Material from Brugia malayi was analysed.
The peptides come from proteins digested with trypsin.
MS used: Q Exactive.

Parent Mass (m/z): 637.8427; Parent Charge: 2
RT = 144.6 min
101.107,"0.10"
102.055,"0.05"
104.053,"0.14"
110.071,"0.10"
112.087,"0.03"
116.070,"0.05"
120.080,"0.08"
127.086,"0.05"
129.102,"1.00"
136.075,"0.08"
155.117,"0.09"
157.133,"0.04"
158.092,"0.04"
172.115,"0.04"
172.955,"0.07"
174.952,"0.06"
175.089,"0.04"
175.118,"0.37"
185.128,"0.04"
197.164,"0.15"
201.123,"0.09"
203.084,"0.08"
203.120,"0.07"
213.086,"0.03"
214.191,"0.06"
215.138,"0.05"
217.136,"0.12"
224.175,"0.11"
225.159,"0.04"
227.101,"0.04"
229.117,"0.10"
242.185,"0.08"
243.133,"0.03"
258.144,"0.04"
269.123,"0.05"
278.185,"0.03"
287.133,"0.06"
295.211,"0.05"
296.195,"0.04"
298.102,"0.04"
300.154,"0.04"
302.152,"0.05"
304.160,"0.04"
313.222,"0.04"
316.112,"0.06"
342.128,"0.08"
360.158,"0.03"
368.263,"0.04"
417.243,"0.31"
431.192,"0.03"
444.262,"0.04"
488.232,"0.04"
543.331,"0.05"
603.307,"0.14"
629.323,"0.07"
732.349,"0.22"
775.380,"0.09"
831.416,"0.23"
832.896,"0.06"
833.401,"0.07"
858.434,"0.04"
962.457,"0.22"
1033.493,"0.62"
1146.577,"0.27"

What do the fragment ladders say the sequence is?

A neutral mass of 1273.671 Da follows from the precursor at m/z 637.8427 with charge 2+.

Starting from water plus a proton (19.018), the y series reads from the C-terminus:
y1 175.118: +156.100 = R
y2 304.160: +129.042 = E
y3 417.243: +113.083 = L/I
y ion 603.307: +186.064 = a gap (could be W, or A + D, or E + G, in either order)
y ion 732.349: +129.042 = E
y ion 831.416: +99.067 = V
y ion 962.457: +131.041 = M
y ion 1033.493: +71.036 = A
y ion 1146.577: +113.084 = L/I
What remains between the final y ion and the whole peptide (MH+)? 128.10 = K

b series read N-terminus first; origin at a proton (1.007):
b2 242.185: +241.178 = a gap (could be K + L/I, in either order)
b3 313.222: +71.037 = A
b4 444.262: +131.040 = M
b5 543.331: +99.069 = V
b ion 858.434: +315.103 = a gap (could be E + W, in either order)
From: last b ion; to: whole peptide (MH+ - H2O); difference: 398.23 = an open gap

These singly charged ions give only part of the sequence: KLAMVE<gap 186.064>LER. Each L may be isoleucine.

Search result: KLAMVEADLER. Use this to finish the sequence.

The gap of 186.064 is AD, calculated 186.064.
Calculated mass 1273.670 Da; observed 1273.671 Da.

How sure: 99%
Peak identities:
* 101.107 = a1
* 102.055 = imm(E)
* 104.053 = imm(M)
* 112.087 = imm(R-NH3)
* 157.133 = internal LA-CO
* 158.092 = y1-NH3
* 175.089 = internal AM-CO
* 175.118 = y1
* 185.128 = internal LA
* 201.123 = internal VE-CO
* 203.084 = internal AM
* 214.191 = a2
* 215.138 = internal LE-CO
* 224.175 = b2-H2O
* 225.159 = b2-NH3
* 229.117 = internal VE
* 242.185 = b2
* 243.133 = internal LE
* 287.133 = y2-NH3
* 295.211 = b3-H2O
* 296.195 = b3-NH3
* 298.102 = internal EAD-H2O
* 300.154 = internal VEA
* 302.152 = internal AMV
* 304.160 = y2
* 313.222 = b3
* 316.112 = internal EAD
* 360.158 = internal MVE
* 417.243 = y3
* 431.192 = internal AMVE
* 444.262 = b4
* 543.331 = b5
* 603.307 = y5
* 629.323 = precursor-NH3++
* 732.349 = y6
* 831.416 = y7
* 858.434 = b8
* 962.457 = y8
* 1033.493 = y9
* 1146.577 = y10